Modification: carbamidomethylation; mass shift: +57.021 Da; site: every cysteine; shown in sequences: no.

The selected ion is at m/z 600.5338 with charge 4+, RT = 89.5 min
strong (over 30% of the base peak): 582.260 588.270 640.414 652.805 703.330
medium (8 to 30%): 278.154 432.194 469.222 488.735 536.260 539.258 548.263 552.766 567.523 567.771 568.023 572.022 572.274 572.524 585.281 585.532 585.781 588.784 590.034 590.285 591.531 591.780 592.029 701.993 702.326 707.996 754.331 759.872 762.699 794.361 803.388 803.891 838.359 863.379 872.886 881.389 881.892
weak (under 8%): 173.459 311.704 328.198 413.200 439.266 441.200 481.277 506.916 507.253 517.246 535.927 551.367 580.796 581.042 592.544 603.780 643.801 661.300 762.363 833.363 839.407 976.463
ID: not identified
Observed mass: 2398.106 Da

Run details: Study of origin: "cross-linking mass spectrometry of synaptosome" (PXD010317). The sample under study is from Mus musculus. Cleavage enzyme: trypsin. Fragment spectra were generated by CID and measured on LTQ Orbitrap Elite.